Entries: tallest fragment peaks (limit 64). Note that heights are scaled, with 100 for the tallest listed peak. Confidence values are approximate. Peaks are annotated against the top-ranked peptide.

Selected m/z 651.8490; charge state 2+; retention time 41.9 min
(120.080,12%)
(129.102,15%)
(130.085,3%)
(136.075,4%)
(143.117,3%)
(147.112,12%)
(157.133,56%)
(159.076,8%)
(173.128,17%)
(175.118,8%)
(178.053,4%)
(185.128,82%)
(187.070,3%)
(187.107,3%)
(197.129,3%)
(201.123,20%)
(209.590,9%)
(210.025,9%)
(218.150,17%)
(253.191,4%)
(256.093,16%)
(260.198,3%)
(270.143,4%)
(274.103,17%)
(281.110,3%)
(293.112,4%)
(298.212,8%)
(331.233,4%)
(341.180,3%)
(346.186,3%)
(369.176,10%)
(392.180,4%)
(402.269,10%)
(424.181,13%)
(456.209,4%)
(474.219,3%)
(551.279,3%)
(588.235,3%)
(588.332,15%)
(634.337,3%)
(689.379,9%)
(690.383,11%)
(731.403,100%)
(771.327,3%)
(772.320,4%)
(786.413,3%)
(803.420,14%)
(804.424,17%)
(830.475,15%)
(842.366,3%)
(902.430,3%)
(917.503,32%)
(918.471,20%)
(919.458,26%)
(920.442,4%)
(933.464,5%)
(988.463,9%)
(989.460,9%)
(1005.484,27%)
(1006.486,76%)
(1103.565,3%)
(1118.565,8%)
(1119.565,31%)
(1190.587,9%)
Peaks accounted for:
147.112: y1 +K
218.150: y2 +A
331.233: y3 +L
402.269: y4 +A
588.332: y6 +GE
689.379: y7 +T
803.420: y8 +N
1005.484: y10 +SD
1118.565: y11 +L
185.128: b2 +LA
298.212: b3 +L
129.102: y1-H2O
130.085: y1-NH3
201.123: y2-NH3
988.463: y10-NH3
157.133: a2
989.460: y10-NH3 iso1
Call: LALSDNTGEALAK
Match confidence: high, 99%
Other candidates: n/a
PTMs: none | Chemical formula: C55H95N15O21 | Theoretical neutral mass: 1301.6827 Da | Precursor error: +0.6 ppm | Backbone bonds with an ion: 9 of 12 | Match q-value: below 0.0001 | Organism: Amycolatopsis mediterranei | Measured neutral mass: 1301.683 Da | Stretches of unproven order: L1-A2, S4-D5, G8-E9

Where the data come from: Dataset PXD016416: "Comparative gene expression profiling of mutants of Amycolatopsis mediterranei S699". Origin (species): Amycolatopsis mediterranei S699. The sample: material: cells. The digest was prepared with trypsin. Which instrument? Q Exactive.